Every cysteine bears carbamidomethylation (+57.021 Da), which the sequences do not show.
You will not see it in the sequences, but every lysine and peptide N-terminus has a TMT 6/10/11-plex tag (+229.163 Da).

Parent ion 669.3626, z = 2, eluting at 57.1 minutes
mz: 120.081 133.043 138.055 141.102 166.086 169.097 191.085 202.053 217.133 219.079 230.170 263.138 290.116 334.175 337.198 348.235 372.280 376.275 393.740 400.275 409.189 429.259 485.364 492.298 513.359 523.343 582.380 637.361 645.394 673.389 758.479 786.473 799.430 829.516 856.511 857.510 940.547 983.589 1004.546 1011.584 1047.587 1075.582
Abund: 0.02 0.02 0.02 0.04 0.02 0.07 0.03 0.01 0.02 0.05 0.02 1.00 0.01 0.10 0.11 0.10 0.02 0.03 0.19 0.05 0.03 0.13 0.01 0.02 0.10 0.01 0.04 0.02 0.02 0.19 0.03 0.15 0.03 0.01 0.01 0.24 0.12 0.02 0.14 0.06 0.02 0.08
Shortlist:
1. GLICLAM[Oxidation]APF (99%)
Mods: oxidation on M7
Formula: C58[13C]4H101N12[15N]O15S2
Calculated monoisotopic mass: 1336.7086 Da
Intensity explained: 77%
Bond coverage: 8 of 9
Source protein: Riboflavin biosynthesis protein RibBA (ribBA, A0A6M4X8P4)
Measured neutral mass: 1336.711 Da
Cleavage: one end was not made by the enzyme
Order not shown by the fragments: G1-L2
Fragment assignments:
ion	m/z
y2	263.138
b6	857.510
b4	673.389
b5	786.473
b7	1004.546
b7-CH4SO	940.547
y3	334.175
b3	513.359
b8	1075.582
int(AP)	169.097
b8-CH4SO	1011.584
b2	400.275
int(AM[Oxidation])	219.079
int(AP-CO)	141.102
int(AM[Oxidation]-CO)	191.085
a5	758.479
whole tag	230.170
y1	166.086
a8	1047.587
precursor-CH4SO++	637.361
immonium C(cam)	133.043
immonium F	120.081
a4	645.394
a2	372.280
int(AM[Oxidation]A)	290.116
a3	485.364
a6	829.516

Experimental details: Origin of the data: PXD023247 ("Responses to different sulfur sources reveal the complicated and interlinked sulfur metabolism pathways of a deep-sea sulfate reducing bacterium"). The sample under study is from Oceanidesulfovibrio marinus. Enzyme: trypsin. Spectra were acquired by HCD fragmentation; the instrument was Q Exactive Plus.